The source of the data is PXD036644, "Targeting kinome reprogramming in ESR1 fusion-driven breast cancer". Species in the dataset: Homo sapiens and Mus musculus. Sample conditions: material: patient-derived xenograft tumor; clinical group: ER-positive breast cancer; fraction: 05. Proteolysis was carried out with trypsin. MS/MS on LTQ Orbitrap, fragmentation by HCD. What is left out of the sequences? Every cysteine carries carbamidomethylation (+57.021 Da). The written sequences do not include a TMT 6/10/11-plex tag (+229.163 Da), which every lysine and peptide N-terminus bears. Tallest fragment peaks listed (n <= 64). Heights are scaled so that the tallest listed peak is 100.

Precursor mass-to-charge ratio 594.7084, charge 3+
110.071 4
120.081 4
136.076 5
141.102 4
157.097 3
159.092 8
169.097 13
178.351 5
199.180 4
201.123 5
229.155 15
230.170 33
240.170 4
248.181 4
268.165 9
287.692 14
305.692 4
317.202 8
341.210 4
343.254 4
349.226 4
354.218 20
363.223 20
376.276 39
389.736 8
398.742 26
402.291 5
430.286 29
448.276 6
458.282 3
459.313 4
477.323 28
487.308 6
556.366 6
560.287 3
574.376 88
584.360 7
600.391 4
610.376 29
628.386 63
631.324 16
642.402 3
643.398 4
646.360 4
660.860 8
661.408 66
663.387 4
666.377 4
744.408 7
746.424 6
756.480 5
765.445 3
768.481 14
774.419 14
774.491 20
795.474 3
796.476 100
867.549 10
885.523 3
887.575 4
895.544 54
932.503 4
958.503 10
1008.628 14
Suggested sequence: SLPTPAVLLSPTK
How sure: 99%
Not ruled out: none found
Modified residues: only the fixed ones | Elemental formula: C77[13C]8H146N16[15N]2O22 | Backbone bonds with an ion: 10 of 12 | Organism: Homo sapiens | Observed mass: 1781.103 Da | Order taken from the database: P3-T4, P5-A6
Fragment matches:
* 141.102 = internal-PA-CO
* 169.097 = internal-PA
* 201.123 = internal-LS
* 230.170 = whole tag
* 268.165 = internal-PAV
* 287.692 = y3++
* 317.202 = b1+
* 376.276 = y1+
* 402.291 = a2+
* 430.286 = b2+
* 459.313 = y2-H2O+
* 477.323 = y2+
* 556.366 = y3-H2O+
* 574.376 = y3+
* 600.391 = a4+
* 610.376 = b4-H2O+
* 628.386 = b4+
* 643.398 = y4-H2O+
* 661.408 = y4+
* 756.480 = y5-H2O+
* 768.481 = a6+
* 774.491 = y5+
* 796.476 = b6+
* 867.549 = a7+
* 887.575 = y6+
* 895.544 = b7+
* 1008.628 = b8+